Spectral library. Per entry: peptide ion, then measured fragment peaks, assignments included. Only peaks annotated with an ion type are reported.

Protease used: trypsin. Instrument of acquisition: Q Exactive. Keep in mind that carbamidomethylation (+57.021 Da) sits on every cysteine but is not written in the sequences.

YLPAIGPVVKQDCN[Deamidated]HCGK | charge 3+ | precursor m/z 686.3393
169.097, 100 (PA internal)
204.134, 10 (y2)
249.159, 88 (a2)
254.149, 13 (GPV internal)
277.154, 24 (b2)
282.180, 23 (LPA internal)
339.201, 17 (PAIG internal)
353.217, 10 (GPVV internal)
364.163, 27 (y3)
501.223, 44 (y4)
535.325, 9 (PAIGPV internal)
594.287, 37 (y16^3)
616.248, 10 (y5)
623.766, 12 (y10^2)
712.824, 10 (y12-H2O^2)
721.830, 29 (y12^2)
741.332, 15 (y13-H2O^2)
750.339, 69 (y13^2)
776.277, 16 (y6)
797.876, 11 (y14-H2O^2)
798.375, 15 (y14-NH3^2)
806.881, 55 (y14^2)
833.390, 10 (y15-H2O^2)
842.399, 30 (y15^2)
881.921, 14 (y16-H2O^2)
890.928, 52 (y16^2)
1002.334, 9 (y8-NH3)
1147.461, 19 (y9)
Estimated probability: 99%